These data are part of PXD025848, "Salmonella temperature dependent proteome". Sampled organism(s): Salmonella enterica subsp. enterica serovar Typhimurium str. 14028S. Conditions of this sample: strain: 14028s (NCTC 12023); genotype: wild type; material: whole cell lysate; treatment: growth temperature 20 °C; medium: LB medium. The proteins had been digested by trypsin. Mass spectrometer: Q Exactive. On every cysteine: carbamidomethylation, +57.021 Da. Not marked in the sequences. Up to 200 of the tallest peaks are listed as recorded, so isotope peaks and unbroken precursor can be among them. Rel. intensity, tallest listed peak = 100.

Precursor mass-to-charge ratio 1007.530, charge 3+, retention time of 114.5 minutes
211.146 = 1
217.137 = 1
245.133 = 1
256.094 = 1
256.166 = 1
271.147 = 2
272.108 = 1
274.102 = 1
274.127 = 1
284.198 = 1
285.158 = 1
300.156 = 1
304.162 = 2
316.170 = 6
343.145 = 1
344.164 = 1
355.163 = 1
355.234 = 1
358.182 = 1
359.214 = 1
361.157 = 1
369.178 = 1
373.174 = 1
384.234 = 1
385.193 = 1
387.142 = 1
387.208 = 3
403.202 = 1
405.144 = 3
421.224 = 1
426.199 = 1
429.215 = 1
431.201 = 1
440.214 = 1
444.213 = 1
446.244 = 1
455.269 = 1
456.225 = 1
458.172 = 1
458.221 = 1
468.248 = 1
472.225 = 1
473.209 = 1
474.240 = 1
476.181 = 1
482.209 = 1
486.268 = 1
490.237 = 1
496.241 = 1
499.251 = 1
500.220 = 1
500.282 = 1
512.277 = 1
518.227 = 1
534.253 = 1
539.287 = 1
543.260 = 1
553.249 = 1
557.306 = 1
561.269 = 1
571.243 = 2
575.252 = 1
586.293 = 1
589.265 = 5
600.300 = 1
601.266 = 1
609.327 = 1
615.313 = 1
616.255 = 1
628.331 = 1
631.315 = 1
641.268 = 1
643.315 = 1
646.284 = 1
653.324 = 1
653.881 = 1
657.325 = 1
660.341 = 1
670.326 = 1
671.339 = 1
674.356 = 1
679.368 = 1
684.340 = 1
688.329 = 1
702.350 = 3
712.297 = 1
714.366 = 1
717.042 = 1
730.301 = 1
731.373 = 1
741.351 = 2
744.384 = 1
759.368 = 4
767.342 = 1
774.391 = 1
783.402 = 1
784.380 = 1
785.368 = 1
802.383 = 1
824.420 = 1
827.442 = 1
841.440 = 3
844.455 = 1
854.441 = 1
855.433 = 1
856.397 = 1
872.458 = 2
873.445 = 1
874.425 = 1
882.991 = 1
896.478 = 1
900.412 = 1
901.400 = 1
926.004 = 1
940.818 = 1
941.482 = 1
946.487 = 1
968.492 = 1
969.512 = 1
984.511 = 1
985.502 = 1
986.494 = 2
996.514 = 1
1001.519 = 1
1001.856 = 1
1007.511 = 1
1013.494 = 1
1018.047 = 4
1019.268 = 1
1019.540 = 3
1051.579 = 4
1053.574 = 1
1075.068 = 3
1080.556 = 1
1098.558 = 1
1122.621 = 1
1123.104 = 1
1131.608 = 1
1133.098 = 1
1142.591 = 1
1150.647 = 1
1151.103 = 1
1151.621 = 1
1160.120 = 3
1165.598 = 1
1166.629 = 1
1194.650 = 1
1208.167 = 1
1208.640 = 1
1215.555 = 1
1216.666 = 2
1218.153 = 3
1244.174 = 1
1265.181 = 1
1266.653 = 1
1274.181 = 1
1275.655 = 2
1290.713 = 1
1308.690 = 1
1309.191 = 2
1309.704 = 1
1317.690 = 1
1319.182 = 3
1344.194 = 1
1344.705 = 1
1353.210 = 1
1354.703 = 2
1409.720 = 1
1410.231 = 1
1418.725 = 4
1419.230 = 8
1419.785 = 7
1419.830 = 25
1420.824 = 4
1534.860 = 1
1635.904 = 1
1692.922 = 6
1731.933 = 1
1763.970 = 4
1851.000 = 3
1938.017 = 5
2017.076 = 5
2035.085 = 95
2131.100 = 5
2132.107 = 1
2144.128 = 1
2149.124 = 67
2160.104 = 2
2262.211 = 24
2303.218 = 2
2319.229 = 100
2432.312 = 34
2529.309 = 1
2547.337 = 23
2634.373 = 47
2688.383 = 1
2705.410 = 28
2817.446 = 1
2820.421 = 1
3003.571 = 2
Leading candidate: AIMASDLGLNPSSAGTDIRVPLPPLTEER
Est. probability: 99%
PTMs: none | Elemental formula: C130H218N36O44S | Monoisotopic mass: 3019.5648 Da | Matched intensity: 88% | Bond coverage: 23 of 28 | Observed mass: 3019.568 Da | Stretches of unproven order: A1-I2, P21-L22, P24-L25, T26-E27, E28-R29
Peak labels: 2319.229 (y22), 2035.085 (y19), 2149.124 (y20), 2634.373 (y25), 2432.312 (y23), 2705.410 (y26), 1419.830 (y12), 2262.211 (y21), 2547.337 (y24), 1419.230 (y27 2+ isotope), 1692.922 (y15), 316.170 (b3), 589.265 (b6), 2131.100 (y20-H2O), 2017.076 (y19-H2O), 1938.017 (y18), 1051.579 (y9), 759.368 (b8), 1018.047 (y19 2+), 1763.970 (y16), 1418.725 (y27 2+), 1420.824 (y12 isotope), 1160.120 (y22 2+), 1851.000 (y17), 405.144 (int. MASD), 387.208 (b4), 841.440 (y7), 1075.068 (y20 2+), 702.350 (b7), 1216.666 (y23 2+), 304.162 (y2), 1309.191 (y25-NH3 2+), 986.494 (b10), 872.458 (b9), 1131.608 (y21 2+), 1534.860 (y13), 2688.383 (y26-NH3), 684.340 (b7-H2O), 2529.309 (y24-H2O), 1309.704 (y25-NH3 2+ isotope), 474.240 (b5), 674.356 (a7), 1274.181 (y24 2+), 421.224 (y7 2+), 1344.705 (y26-H2O 2+ isotope), 824.420 (y7-NH3), 1344.194 (y26-H2O 2+), 359.214 (a4), 854.441 (b9-H2O), 1409.720 (y27-H2O 2+), 1150.647 (y10), 1410.231 (y27-H2O 2+ isotope), 1308.690 (y25-H2O 2+), 926.004 (y17 2+), 969.512 (y18 2+), 1151.103 (y22-H2O 2+), 653.881 (y11 2+), 968.492 (b10-H2O), 1635.904 (y14), 731.373 (a8), 844.455 (a9), 446.244 (a5), 2132.107 (y20-H2O isotope), 1353.210 (y26 2+), 1317.690 (y25 2+), 1001.519 (parent-H2O 3+), 256.094 (int. ASD-H2O), 1123.104 (y21-NH3 2+), 561.269 (a6), 486.268 (int. TDIR), 285.158 (int. GLN), 274.102 (int. ASD), 456.225 (b5-H2O), 245.133 (int. IM), 1265.181 (y24-H2O 2+), 211.146 (int. PL), 1244.174 (b25 2+), 744.384 (y6), 1001.856 (parent-H2O 3+ isotope), 534.253 (y4), 217.137 (int. IM-CO), 985.502 (b20 2+), 373.174 (int. SDLG), 284.198 (int. LGL), 403.202 (int. IMAS)